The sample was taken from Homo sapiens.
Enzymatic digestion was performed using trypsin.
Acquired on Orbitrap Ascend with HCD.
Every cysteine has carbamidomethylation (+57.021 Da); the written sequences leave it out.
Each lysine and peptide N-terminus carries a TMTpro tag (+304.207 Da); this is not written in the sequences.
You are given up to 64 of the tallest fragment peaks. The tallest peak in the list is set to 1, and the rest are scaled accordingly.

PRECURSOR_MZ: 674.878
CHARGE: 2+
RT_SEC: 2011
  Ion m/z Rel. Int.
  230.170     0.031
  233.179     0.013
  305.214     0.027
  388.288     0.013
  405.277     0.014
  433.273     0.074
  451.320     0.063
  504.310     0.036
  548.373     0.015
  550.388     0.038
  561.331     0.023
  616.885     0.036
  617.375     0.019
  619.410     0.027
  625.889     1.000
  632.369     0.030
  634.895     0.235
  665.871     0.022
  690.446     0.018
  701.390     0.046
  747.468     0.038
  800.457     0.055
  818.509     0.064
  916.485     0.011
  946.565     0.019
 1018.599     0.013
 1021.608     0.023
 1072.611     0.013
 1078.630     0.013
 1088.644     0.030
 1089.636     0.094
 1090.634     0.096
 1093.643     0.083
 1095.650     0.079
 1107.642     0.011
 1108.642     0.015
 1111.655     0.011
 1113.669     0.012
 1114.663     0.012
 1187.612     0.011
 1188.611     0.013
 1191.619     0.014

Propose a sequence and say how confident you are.
QAGAS[Phospho]VK
Estimated confidence: 99%
Runners-up: none in contention

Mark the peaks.
305.214 is tag ion, 405.277 is a(1), 433.273 is b(1), 451.320 is y(1), 504.310 is b(2), 550.388 is y(2), 561.331 is b(3), 619.410 is y(3)-H3PO4, 625.889 is prec-H3PO4 2+, 632.369 is b(4), 665.871 is prec-H2O 2+, 690.446 is y(4)-H3PO4, 701.390 is b(5)-H3PO4, 747.468 is y(5)-H3PO4, 800.457 is b(6)-H3PO4, 818.509 is y(6)-H3PO4, 916.485 is y(6)

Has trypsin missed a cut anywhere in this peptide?
None were missed.